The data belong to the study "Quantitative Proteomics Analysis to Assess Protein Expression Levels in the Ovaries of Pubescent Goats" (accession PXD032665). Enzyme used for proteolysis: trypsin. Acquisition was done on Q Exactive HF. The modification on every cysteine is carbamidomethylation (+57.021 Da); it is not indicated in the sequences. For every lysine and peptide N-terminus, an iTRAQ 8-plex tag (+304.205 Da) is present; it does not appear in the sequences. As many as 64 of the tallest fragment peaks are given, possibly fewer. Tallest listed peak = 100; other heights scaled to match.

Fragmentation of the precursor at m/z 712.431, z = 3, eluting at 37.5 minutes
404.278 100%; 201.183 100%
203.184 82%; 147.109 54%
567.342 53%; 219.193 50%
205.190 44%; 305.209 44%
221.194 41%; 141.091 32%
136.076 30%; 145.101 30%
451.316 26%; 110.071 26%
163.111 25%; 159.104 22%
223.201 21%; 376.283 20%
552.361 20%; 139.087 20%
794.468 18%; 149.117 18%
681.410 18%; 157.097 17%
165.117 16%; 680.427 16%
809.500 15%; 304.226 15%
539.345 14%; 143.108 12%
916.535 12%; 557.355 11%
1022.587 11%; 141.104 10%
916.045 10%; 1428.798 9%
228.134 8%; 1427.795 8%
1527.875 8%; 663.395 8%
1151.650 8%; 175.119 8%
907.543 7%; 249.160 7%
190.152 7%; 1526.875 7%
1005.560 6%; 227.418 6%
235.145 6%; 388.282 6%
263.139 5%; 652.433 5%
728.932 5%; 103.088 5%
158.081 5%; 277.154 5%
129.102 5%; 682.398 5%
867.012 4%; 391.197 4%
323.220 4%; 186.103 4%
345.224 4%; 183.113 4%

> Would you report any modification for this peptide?
Negative.

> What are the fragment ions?
451.316 = y_1 +K, 552.361 = y_2 +T, 681.410 = y_3 +E, 557.355 = y_4^2 +K, 404.278 = b_1 +V, 567.342 = b_2 +Y, 680.427 = b_3 +I, 794.468 = b_4 +N, 907.543 = b_5 +L, 1022.587 = b_6 +D, 663.395 = y_3-18, 1005.560 = b_6-17, 376.283 = a_1, 539.345 = a_2, 652.433 = a_3, 391.197 = internal-YIN, 136.076 = immonium Y, 305.209 = cleaved tag

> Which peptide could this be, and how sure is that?
VYINLDKETK (high, 99%)